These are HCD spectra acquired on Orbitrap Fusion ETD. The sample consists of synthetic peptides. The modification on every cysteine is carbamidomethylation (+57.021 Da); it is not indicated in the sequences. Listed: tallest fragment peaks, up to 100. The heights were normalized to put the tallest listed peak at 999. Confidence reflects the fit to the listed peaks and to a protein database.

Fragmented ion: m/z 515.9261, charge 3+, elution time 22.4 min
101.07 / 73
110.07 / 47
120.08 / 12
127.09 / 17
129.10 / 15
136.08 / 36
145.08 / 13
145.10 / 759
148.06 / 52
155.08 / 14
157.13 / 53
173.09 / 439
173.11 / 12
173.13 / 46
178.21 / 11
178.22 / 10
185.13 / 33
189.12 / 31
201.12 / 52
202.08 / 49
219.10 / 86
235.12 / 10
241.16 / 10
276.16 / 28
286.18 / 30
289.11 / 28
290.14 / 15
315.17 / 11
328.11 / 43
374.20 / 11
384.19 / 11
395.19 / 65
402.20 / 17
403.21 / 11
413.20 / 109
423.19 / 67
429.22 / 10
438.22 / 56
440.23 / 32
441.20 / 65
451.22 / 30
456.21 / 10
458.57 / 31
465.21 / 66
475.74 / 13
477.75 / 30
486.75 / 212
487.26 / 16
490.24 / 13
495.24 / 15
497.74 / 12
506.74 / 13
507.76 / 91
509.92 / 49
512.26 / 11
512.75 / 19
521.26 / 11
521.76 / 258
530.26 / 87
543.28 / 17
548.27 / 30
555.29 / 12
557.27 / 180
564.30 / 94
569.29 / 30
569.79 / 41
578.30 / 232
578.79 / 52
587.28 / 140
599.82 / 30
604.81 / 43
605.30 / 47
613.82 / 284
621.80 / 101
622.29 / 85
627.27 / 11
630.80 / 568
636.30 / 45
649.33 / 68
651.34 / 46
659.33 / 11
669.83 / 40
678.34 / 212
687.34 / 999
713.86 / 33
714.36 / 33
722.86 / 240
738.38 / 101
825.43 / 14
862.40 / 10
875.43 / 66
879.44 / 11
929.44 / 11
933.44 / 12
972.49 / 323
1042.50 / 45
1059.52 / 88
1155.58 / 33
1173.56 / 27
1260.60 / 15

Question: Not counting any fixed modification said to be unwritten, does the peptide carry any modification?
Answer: Nope.

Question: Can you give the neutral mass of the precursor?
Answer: From (m/z − 1.00728) × 3 we get 1544.756 Da.

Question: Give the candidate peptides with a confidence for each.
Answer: TALSNSPHSRYLAE
Posterior probability: 99%

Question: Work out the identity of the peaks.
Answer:
110.07: immonium H
136.08: immonium Y
145.10: a2
148.06: y1
155.08: b2-H2O
157.13: internal-AL-CO
173.09: b2
173.13: internal-LS-CO
185.13: internal-AL
201.12: internal-LS
202.08: internal-SN
219.10: y2
235.12: internal-PH
286.18: b3
289.11: internal-SNS
315.17: internal-LSN
402.20: internal-LSNS
429.22: y7-H2O++
438.22: y7++
458.57: y12+++
477.75: y8-H2O++
486.75: y8++
487.26: b5
495.24: y4
509.92: precursor-H2O+++
521.26: y9-H2O++
521.76: y9-NH3++
530.26: y9++
587.28: y10++
621.80: y11-H2O++
622.29: y11-NH3++
630.80: y11++
651.34: y5
678.34: y12-H2O++
687.34: y12++
713.86: y13-H2O++
714.36: y13-NH3++
722.86: y13++
738.38: y6
875.43: y7
972.49: y8
1042.50: y9-NH3
1059.52: y9
1173.56: y10
1260.60: y11